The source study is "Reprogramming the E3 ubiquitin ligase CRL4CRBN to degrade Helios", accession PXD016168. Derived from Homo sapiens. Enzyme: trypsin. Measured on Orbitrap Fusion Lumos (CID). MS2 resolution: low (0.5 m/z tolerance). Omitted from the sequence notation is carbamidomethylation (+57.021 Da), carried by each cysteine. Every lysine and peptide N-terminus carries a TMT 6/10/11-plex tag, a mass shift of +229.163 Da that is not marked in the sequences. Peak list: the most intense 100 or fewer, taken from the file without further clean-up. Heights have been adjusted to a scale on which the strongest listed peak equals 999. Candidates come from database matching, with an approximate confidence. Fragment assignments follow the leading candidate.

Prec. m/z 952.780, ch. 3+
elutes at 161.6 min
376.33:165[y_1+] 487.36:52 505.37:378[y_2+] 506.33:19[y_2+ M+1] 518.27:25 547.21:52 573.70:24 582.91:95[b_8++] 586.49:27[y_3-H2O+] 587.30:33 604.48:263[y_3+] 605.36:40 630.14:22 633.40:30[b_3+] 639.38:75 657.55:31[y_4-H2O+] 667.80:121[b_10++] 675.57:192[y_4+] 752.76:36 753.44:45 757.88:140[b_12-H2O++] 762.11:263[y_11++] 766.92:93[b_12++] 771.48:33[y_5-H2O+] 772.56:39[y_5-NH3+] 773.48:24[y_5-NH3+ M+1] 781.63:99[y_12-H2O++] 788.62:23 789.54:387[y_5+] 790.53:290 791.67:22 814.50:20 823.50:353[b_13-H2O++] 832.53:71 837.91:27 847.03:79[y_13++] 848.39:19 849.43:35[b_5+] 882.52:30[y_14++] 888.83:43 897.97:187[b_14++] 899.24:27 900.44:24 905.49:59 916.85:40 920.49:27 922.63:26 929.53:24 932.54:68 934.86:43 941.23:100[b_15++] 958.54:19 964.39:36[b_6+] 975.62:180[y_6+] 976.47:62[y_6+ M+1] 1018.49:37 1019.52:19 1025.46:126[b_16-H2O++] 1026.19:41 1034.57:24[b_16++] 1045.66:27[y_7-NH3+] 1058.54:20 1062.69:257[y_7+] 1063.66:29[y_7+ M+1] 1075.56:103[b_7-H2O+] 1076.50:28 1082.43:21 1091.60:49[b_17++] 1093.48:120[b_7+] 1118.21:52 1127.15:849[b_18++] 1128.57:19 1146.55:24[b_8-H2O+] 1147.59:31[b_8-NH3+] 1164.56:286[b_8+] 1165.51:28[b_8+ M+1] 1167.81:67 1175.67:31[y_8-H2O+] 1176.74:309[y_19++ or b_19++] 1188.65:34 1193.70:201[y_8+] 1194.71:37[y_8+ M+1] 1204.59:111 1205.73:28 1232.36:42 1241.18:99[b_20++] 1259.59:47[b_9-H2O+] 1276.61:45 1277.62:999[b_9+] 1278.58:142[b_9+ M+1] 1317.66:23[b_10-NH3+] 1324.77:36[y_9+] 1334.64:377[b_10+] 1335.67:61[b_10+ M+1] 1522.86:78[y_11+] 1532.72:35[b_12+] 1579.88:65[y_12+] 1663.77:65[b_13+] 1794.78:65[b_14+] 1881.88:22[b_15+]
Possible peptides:
1. DCQESDEALGPTMMSWNAVEK 99%
Intensity explained: 81% | Protein match: Serine/threonine-protein kinase greatwall (MASTL, Q96GX5) | Position in protein: 326-346 | Organism: Homo sapiens | Measured neutral mass: 2855.318 Da | Order not shown by the fragments: D1-Q3, E4-S5, P11-T12